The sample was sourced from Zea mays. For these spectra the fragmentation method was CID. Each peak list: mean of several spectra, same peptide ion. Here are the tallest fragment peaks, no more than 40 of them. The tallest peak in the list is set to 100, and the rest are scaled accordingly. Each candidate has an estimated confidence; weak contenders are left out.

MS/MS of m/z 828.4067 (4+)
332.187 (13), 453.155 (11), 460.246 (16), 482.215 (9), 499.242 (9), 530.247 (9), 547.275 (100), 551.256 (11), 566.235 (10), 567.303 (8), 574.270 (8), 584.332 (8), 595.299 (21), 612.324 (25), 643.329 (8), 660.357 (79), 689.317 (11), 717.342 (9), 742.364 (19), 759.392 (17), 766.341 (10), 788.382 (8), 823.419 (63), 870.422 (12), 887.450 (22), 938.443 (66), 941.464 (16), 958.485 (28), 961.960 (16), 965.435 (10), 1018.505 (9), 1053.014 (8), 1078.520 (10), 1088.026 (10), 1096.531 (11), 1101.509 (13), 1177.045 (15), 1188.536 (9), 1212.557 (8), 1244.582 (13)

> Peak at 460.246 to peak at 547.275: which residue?
The separation is 87.029, consistent with serine (S) at residue mass 87.032.

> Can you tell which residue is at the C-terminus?
It is lysine (K).

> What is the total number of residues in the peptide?
It contains 31 residues.

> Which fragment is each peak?
332.19 (y3+); 453.16 (int(SSYD)); 460.25 (y4+); 482.22 (b5-NH3+); 499.24 (b5+); 530.25 (y5-NH3+); 547.28 (y5+); 551.26 (y9++); 584.33 (a6+); 595.30 (b6-NH3+); 612.32 (b6+); 643.33 (y6-NH3+); 660.36 (y6+); 742.36 (b7-NH3+); 759.39 (b7+); 823.42 (y7+); 870.42 (b8-NH3+); 887.45 (b8+); 938.44 (y8+); 941.46 (b9-NH3+); 958.49 (b9+); 961.96 (b19++); 1018.51 (b20++); 1053.01 (b21-H2O++); 1096.53 (b22-H2O++); 1101.51 (y9+); 1177.05 (y22++); 1188.54 (y10+); 1212.56 (y23++); 1244.58 (b24++)

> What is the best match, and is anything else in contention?
GLVDNLFQAPMGDGTHVAVLSSYDYISQGQK - 99%

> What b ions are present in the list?
b5, b6, b7, b8, b9, b19, b20 and b24.

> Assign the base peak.
The peak at m/z 547.275 is the ion y5+, which here means the last 5 residues (SQGQK), charge 1+.

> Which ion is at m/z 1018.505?
m/z 1018.505 represents b20++, namely the first 20 residues (GLVDNLFQAPMGDGTHVAVL), charge 2+.

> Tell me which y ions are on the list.
y3, y4, y5, y6, y7, y8, y9, y10, y22 and y23.